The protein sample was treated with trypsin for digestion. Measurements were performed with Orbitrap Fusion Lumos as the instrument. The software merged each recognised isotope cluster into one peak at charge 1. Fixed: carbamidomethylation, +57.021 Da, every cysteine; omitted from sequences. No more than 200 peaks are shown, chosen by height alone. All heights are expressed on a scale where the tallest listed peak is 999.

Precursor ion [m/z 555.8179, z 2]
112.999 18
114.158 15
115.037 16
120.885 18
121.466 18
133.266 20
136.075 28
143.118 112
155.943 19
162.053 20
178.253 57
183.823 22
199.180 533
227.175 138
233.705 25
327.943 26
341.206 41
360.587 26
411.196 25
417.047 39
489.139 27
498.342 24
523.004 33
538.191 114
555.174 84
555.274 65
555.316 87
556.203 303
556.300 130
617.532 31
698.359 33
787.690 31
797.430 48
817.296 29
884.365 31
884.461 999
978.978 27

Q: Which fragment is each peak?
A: 199.180 a2 | 227.175 b2 | 341.206 y2 | 698.359 y5 | 797.430 y6 | 884.461 y7

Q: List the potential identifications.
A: LISVEDLWK[+8.0142]
ID confidence: 0.98
Close rivals: none close